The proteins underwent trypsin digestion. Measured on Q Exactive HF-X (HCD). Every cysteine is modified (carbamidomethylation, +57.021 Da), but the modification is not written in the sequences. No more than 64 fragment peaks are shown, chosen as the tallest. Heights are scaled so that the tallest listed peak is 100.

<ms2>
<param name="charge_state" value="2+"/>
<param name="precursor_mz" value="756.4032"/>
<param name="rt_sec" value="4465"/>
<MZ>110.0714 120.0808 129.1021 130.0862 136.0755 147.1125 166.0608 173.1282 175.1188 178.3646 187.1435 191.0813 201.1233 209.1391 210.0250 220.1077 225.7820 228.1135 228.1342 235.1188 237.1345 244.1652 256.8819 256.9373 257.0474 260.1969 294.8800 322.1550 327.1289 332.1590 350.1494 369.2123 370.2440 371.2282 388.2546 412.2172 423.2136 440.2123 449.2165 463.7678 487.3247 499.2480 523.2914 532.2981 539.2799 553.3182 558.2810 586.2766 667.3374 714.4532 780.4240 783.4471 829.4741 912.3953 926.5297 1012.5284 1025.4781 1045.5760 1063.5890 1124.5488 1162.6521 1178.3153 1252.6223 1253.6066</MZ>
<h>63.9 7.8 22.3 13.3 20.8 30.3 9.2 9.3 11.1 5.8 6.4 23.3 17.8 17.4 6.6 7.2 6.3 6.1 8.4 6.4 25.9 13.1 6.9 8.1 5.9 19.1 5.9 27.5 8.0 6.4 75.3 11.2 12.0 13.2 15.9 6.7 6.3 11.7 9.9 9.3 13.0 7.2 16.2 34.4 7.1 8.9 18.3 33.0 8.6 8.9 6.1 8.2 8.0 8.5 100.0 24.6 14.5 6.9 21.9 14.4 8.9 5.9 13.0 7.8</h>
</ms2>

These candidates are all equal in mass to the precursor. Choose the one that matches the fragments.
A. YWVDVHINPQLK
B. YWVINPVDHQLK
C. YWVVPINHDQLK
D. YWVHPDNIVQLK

The answer is D. Match counts for b and y ions: 10 for A, 10 for B, 10 for C and 18 for D.

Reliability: 0.99
Interpreted peaks: y8 at 926.5297 | b2 at 350.1494 | H immonium at 110.0714 | y9 2+ at 532.2981 | b4 at 586.2766 | y1 at 147.1125 | a2 at 322.1550 | int. VH at 237.1345 | y1-H2O at 129.1021 | y9 at 1063.5890 | Y immonium at 136.0755 | y2 at 260.1969 | a4 at 558.2810 | int. VH-CO at 209.1391 | y9-H2O 2+ at 523.2914 | y3 at 388.2546 | b8 at 1025.4781 | b9 at 1124.5488 | y1-NH3 at 130.0862 | y3-NH3 at 371.2282 | b10 at 1252.6223 | y4 at 487.3247 | y3-H2O at 370.2440 | int. PDNI at 440.2123 | b3 at 449.2165 | y8 2+ at 463.7678 | y6 at 714.4532 | y10 at 1162.6521 | int. PDNIVQ at 667.3374 | b7 at 912.3953 | int. NI at 228.1342 | y7 at 829.4741 | int. PDN at 327.1289 | int. PDNIV at 539.2799 | y9-H2O at 1045.5760 | int. HP at 235.1188 | int. WVH at 423.2136